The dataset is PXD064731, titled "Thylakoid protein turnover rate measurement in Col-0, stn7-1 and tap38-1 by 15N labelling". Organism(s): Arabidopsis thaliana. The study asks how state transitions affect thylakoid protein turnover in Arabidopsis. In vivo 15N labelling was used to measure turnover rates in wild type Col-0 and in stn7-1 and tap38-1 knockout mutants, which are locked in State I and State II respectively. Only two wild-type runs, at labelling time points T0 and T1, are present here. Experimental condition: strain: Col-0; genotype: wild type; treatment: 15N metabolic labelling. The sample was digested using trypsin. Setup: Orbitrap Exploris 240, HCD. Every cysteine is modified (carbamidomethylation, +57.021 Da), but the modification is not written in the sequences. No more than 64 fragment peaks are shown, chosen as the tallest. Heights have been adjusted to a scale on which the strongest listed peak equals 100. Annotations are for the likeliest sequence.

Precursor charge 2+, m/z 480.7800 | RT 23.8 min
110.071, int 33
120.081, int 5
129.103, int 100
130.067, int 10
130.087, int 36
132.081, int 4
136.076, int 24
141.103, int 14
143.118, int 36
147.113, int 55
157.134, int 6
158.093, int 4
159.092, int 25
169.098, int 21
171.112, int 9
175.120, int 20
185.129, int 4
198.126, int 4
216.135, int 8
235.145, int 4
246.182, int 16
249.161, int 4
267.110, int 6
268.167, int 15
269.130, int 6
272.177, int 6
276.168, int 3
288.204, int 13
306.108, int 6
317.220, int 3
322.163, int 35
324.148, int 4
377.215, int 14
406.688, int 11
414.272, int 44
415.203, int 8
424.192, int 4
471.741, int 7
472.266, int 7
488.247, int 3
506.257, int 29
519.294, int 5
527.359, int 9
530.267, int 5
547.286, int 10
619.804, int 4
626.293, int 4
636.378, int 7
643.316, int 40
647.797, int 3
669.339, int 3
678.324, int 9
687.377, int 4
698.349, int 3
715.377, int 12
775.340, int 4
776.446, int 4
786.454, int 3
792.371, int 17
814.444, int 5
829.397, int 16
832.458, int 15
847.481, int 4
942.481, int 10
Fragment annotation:
147.113  y(1)
246.182  y(2)
317.220  y(3)
414.272  y(4)
527.359  y(5)
832.458  y(7)
216.135  b(2)
547.286  b(4)
715.377  b(6)
814.444  b(7)
129.103  y(1)-H2O
130.087  y(1)-NH3
198.126  b(2)-H2O
530.267  b(4)-NH3
698.349  b(6)-NH3
519.294  a(4)
786.454  a(7)
472.266  parent-NH3^2
268.167  internal PAV
159.092  imm. W
ID: KSW[Dioxidation]IPAVK - 90%
Mods: dioxidation on W3
Elemental formula: C45H73N11O12
Error: +1.5 ppm
Intensity explained: 44%
Backbone bonds with an ion: 7 of 7
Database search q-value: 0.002
Measured neutral mass: 959.545 Da
Order not fixed by the main ion series: none